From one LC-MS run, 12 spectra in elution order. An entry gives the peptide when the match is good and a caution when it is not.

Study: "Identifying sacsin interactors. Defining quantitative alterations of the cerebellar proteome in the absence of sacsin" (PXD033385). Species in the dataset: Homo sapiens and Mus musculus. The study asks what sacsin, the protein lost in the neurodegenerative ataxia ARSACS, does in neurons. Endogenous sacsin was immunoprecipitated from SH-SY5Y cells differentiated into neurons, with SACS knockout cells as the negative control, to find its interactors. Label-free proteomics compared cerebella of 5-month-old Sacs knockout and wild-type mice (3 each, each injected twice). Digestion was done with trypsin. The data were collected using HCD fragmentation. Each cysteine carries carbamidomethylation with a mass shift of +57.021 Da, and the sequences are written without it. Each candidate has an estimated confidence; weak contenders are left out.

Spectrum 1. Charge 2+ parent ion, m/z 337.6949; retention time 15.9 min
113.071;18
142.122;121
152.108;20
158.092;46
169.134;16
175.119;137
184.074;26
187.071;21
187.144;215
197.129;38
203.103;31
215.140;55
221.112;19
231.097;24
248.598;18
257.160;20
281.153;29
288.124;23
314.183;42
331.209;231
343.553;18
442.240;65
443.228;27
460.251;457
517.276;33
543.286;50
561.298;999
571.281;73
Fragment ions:
460.251 → y(5)
561.298 → y(6)
281.153 → y(6)^2
215.140 → b(2)
314.183 → y(3)-H2O
443.228 → y(5)-NH3
543.286 → y(6)-H2O
197.129 → b(2)-H2O
187.144 → a(2)
Peptide call: ITGANAK - 35%; or other - 65%
Observed mass: 673.375 Da

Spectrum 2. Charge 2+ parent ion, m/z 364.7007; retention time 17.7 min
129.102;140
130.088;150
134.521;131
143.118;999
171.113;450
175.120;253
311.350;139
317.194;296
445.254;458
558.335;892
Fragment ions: none
Peptide call: none found
Observed mass: 727.387 Da

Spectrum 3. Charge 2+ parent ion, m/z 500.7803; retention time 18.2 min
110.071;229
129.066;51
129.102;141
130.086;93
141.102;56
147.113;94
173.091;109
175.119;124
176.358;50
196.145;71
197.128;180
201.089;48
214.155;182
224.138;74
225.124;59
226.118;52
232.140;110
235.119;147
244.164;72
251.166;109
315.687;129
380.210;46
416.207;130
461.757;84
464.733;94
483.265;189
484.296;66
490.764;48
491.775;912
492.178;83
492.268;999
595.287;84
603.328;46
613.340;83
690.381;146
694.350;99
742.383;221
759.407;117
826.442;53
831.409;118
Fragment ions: none
Peptide call: no confident match
Observed mass: 999.546 Da

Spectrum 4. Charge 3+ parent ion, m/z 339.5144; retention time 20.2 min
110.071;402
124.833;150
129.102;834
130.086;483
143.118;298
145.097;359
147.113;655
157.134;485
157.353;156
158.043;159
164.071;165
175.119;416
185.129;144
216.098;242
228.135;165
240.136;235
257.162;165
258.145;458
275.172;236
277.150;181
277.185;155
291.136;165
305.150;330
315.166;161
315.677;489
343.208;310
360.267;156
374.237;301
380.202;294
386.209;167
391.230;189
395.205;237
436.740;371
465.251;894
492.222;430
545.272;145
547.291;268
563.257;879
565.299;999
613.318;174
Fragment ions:
175.119 → y(1)
343.208 → y(3)
315.677 → y(5)^2
380.202 → y(6)^2
436.740 → y(7)^2
465.251 → y(8)^2
258.145 → b(3)
613.318 → y(5)-NH3
240.136 → b(3)-H2O
Peptide call: SGLEMRPAR - 95%
Modified residues: none; Mass error: -1.9 ppm; Share of listed intensity explained: 27%; Bond coverage: 6 of 8; Observed mass: 1015.521 Da

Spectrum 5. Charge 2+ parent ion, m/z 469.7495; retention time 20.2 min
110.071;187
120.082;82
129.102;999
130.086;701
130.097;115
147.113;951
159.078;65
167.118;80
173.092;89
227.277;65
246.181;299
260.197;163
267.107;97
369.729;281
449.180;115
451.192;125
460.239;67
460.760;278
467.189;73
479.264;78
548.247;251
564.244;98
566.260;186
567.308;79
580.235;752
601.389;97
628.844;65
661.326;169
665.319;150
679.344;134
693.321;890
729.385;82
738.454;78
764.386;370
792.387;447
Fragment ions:
147.113 → y(1)
246.181 → y(2)
267.107 → b(2)
580.235 → b(5)
693.321 → b(6)
792.387 → b(7)
129.102 → y(1)-H2O
130.086 → y(1)-NH3
451.192 → int HTPD
110.071 → immonium H
Peptide call: EHTPDIVK - 55%; or other - 45%
Observed mass: 937.484 Da

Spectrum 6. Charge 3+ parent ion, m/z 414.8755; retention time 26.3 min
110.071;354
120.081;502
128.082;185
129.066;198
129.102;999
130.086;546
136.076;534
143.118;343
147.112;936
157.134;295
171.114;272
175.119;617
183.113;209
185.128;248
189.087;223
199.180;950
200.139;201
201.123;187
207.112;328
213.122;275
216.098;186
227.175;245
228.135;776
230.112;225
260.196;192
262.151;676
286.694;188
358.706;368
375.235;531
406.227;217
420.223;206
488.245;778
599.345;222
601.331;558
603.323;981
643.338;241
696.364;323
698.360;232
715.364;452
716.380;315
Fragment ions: none
Peptide call: unknown
Observed mass: 1241.605 Da

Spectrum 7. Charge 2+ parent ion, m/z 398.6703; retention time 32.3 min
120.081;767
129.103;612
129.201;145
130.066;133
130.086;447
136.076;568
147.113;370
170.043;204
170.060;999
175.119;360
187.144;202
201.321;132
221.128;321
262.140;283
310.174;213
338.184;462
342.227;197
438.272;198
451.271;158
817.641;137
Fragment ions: none
Peptide call: unknown
Observed mass: 795.326 Da

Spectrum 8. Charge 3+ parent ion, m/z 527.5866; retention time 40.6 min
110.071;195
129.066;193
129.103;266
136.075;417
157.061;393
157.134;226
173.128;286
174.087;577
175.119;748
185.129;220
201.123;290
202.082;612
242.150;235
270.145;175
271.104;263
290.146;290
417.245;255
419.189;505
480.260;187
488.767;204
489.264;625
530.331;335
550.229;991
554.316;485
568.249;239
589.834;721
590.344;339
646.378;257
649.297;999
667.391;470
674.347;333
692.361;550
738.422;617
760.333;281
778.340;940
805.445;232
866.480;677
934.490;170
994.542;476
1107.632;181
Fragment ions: none
Peptide call: no peptide assigned
Observed mass: 1579.738 Da
A peptide near this m/z would explain some peaks: NSSLALQQAHLLER, charge 3, m/z 527.29; its peaks: y(1) 175.119, b(2) 202.082, y(3) 417.245, y(4) 530.331, y(5) 667.391, y(6) 738.422, y(7) 866.480, y(8) 994.542, y(9) 1107.632

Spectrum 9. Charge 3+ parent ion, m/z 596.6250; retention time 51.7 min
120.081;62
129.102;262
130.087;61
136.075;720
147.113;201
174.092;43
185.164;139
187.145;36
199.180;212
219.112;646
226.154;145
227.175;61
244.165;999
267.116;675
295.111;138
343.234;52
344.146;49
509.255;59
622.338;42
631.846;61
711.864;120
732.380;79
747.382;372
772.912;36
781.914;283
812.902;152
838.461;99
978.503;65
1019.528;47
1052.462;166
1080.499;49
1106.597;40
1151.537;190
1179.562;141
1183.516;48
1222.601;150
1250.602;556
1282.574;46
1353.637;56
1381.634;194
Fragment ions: none
Peptide call: no confident match
Observed mass: 1786.853 Da

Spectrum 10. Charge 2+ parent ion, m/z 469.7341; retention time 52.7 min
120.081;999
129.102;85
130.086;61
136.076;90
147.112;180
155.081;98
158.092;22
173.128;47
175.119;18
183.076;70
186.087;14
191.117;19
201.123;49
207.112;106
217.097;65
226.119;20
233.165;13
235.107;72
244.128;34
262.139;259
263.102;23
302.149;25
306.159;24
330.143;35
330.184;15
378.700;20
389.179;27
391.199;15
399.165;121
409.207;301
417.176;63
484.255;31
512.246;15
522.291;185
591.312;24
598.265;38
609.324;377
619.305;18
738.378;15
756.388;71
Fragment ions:
147.112 → y(1)
609.324 → y(5)
756.388 → y(6)
378.700 → y(6)^2
183.076 → b(2)
330.143 → b(3)
129.102 → y(1)-H2O
130.086 → y(1)-NH3
591.312 → y(5)-H2O
738.378 → y(6)-H2O
155.081 → a(2)
302.149 → a(3)
120.081 → immonium F
136.076 → immonium Y
Peptide call: (pyro)-QAFEYGIK - 30%; or other - 70%
Observed mass: 937.454 Da

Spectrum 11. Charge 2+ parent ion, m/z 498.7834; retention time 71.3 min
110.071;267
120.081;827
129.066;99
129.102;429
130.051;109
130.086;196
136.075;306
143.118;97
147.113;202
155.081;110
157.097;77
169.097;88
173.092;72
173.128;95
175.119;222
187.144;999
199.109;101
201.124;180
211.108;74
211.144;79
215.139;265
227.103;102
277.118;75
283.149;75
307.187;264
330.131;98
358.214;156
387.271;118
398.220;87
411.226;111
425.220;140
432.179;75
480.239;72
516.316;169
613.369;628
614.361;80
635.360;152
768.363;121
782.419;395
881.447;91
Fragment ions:
147.113 → y(1)
425.220 → y(3)
635.360 → y(5)
782.419 → y(6)
215.139 → b(2)
129.102 → y(1)-H2O
130.086 → y(1)-NH3
187.144 → a(2)
211.144 → int PL
358.214 → int IFP
120.081 → immonium F
Peptide call: TIFPLFMK - 75%; or other - 25%
Observed mass: 995.552 Da

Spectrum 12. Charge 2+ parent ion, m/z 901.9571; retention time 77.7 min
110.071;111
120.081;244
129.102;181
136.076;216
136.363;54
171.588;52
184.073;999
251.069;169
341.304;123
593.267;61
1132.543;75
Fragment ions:
1132.543 → y(10)
110.071 → immonium H
120.081 → immonium F
Peptide call: KVFGAAPAGMWTM(ox)LGIH - 30%; or KVFGAAPAGM(ox)WTMLGIH - 30%; or other - 40%
These differ only in where the modification sits.
Observed mass: 1801.900 Da